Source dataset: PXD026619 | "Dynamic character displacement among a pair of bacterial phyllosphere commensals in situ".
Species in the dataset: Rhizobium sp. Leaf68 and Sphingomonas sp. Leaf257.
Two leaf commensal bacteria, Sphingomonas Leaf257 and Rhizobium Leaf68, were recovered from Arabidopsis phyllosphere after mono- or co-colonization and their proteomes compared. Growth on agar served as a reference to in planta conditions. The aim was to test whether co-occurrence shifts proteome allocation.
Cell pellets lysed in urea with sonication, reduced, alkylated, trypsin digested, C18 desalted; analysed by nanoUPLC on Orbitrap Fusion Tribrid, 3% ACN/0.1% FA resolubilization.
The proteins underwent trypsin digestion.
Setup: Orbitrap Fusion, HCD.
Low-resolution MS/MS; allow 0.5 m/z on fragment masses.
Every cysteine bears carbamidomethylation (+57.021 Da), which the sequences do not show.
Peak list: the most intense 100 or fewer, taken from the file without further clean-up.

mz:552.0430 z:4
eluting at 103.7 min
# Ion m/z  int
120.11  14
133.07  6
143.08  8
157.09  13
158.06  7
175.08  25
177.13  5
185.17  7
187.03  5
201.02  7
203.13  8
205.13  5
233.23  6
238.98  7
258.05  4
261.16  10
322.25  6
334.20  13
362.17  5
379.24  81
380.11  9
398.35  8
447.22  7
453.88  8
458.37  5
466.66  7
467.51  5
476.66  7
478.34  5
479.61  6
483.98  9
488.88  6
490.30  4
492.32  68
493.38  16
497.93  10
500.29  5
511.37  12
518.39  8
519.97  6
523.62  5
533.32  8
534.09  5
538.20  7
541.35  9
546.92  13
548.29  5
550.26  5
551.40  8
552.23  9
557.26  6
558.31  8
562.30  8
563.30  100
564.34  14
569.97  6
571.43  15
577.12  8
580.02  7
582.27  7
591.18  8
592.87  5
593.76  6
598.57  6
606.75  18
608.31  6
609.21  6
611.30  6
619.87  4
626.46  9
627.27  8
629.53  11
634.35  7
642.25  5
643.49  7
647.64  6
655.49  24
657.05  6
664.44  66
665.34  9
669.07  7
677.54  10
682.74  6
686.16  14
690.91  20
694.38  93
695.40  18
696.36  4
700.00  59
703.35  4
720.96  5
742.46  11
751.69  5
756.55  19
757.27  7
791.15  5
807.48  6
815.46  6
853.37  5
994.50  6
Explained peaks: 175.08 y1 +R; 322.25 y2 +F; 379.24 y3 +G; 492.32 y4 +L; 563.30 y5 +A; 694.38 y6 +M; 807.48 y7 +I; 994.50 b9; 497.93 b9 2+; 571.43 b10 2+ +F; 664.44 b12 2+ +AD; 700.00 b13 2+ +A; 756.55 b14 2+ +I; 157.09 y1-H2O; 362.17 y3-NH3; 655.49 b12-H2O 2+; 690.91 b13-H2O 2+; 606.75 b11 2+ or y11 2+; 120.11 immonium F; 380.11 y3 13C; 493.38 y4 13C; 564.34 y5 13C; 695.40 y6 13C
ID: HTGQKETVLFADAIMALGFR
Confidence: 99%
Also possible: n/a
Elemental formula: C99H157N27O28S
Precursor mass error: +0.8 ppm